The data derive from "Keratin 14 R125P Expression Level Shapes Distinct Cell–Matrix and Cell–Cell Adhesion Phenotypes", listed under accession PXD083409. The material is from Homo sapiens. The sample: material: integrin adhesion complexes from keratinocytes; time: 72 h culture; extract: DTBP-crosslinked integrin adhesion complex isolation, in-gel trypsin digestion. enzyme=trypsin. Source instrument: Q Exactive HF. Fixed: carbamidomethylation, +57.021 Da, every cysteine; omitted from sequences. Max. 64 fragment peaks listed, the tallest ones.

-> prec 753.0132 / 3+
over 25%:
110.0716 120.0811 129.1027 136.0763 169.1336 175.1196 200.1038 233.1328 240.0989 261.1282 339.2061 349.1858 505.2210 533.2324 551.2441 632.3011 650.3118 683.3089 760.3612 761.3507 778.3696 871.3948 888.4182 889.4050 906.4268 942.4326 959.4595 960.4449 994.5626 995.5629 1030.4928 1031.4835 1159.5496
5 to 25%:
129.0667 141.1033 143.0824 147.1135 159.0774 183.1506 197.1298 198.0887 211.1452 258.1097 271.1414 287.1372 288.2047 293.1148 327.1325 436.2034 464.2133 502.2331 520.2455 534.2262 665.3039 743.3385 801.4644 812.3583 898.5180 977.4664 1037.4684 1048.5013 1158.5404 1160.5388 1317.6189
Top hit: no confident match
Observed mass: 2256.018 Da